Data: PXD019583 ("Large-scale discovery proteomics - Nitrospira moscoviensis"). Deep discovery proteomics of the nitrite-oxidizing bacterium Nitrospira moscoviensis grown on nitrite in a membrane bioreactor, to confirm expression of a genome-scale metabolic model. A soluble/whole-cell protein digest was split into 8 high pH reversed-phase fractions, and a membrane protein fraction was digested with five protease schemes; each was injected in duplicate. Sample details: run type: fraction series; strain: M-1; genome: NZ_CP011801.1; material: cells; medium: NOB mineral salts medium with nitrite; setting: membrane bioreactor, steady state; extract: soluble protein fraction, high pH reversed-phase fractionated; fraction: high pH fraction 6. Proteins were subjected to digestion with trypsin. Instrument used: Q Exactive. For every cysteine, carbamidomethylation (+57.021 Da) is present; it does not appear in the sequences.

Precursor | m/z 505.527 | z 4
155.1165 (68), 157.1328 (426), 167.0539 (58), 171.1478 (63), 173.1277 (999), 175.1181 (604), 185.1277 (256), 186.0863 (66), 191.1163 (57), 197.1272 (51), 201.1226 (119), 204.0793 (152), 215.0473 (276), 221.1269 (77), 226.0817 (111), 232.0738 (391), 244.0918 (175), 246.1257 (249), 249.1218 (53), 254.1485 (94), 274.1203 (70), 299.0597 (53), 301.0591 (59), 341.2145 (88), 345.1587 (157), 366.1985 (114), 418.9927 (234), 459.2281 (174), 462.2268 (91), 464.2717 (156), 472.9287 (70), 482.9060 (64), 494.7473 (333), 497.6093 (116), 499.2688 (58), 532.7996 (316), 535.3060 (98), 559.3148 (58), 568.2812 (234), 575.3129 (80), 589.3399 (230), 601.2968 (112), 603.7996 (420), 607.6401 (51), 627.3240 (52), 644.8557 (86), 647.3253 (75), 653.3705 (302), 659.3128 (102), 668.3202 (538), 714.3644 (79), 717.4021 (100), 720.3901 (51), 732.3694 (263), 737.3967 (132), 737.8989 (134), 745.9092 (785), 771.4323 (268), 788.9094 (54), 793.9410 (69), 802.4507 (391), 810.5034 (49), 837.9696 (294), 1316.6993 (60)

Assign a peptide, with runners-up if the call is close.
ACLALGQQLHRPVLTADR
Estimated probability: 99%

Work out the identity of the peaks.
157.13 is internal LA-CO, 175.12 is y1, 185.13 is internal LA, 186.09 is internal GQ, 197.13 is internal PV, 204.08 is a2, 232.07 is b2, 246.13 is internal CL-CO, 274.12 is internal CL, 345.16 is b3, 462.23 is y4, 464.27 is y8++, 497.61 is y13+++, 532.80 is y9++, 535.31 is y14+++, 575.31 is y5, 589.34 is y10++, 644.86 is y11-NH3++, 653.37 is y11++, 714.36 is b7, 717.40 is y12++, 737.40 is y13-NH3++, 737.90 is y13-NH3++ isotope, 745.91 is y13++, 771.43 is y7, 793.94 is y14-NH3++, 802.45 is y14++, 837.97 is y15++

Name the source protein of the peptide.
PIN domain-containing protein (NITMOv2_3011, A0A0K2GEP3), residues 95 to 112.

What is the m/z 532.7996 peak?
m/z 532.7996: y9++, the last 9 residues (HRPVLTADR), charge 2+.

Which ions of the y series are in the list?
y1, y4, y5, y7, y8, y9, y10, y11, y12, y13, y14 and y15.

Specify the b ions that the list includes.
b2, b3 and b7.